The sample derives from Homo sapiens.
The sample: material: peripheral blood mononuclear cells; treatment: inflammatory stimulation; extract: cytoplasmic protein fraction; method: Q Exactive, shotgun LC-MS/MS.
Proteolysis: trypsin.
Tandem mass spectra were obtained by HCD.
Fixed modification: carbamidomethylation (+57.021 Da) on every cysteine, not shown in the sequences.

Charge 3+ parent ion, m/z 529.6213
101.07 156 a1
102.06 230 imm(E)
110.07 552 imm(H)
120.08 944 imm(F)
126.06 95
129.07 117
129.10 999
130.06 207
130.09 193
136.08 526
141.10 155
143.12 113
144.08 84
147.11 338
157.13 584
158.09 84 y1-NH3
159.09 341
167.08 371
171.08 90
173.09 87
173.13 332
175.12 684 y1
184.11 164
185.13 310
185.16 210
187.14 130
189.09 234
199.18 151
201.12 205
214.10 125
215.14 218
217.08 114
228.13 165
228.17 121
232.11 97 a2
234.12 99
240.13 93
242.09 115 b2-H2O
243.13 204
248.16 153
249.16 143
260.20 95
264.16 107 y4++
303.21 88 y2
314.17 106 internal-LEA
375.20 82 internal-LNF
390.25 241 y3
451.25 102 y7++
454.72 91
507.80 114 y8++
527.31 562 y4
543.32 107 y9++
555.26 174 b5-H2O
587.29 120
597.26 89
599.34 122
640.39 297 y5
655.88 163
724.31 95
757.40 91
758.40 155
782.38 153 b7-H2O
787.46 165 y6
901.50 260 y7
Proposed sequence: QMLEALNFLHSKR (confidence 99%)
Mods: none | Calculated monoisotopic mass: 1585.8399 Da | Precursor mass error: +1.4 ppm | Protein match: Serine/threonine-protein kinase 10 (STK10, O94804) | Observed mass: 1585.842 Da | Order not fixed by the main ion series: Q1-E4